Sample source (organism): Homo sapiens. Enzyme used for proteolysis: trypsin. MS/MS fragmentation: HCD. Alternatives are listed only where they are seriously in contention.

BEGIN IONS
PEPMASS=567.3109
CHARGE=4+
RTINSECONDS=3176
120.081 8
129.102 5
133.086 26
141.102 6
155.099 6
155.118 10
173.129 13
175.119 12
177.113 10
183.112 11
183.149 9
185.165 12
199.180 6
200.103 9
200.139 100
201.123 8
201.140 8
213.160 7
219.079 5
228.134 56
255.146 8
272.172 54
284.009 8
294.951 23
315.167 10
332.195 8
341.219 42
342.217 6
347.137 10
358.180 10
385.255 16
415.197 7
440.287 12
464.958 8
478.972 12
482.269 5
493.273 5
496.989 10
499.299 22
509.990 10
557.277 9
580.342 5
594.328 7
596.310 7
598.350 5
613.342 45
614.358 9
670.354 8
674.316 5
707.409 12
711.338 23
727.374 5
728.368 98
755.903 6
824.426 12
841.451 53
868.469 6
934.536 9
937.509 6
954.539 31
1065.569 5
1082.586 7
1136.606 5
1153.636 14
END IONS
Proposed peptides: {"NILVGTTGPIM[Oxidation]AQLLDNNLPR": 0.99}
Mods: oxidation on M11 | Molecular formula: C98H168N28O31S | Explained intensity: 71% | Bond coverage: 15 of 20 | Organism: Homo sapiens | Precursor neutral mass: 2265.214 Da | Stretches of unproven order: N1-I2, G5-T6, T7-G8, P9-M11
Interpreted peaks:
- 200.14: a2
- 728.37: y6
- 228.13: b2
- 272.17: y2
- 841.45: y7
- 613.34: y5
- 341.22: b3
- 954.54: y8
- 711.34: y6-NH3
- 499.30: y4
- 385.26: y3
- 1153.64: y10
- 175.12: y1
- 185.17: int. LV-CO
- 824.43: y7-NH3
- 440.29: b4
- 358.18: int. PIM[Oxidation]
- 347.14: int. M[Oxidation]AQ
- 200.10: int. AQ
- 557.28: int. PIM[Oxidation]AQ
- 255.15: y2-NH3
- 415.20: int. GPIM[Oxidation]
- 596.31: y5-NH3
- 213.16: int. LV
- 1082.59: y9
- 937.51: y8-NH3
- 755.90: y13++
- 482.27: y4-NH3
- 1136.61: y10-NH3
- 219.08: int. M[Oxidation]A
- 580.34: b6-H2O
- 598.35: b6
- 1065.57: y9-NH3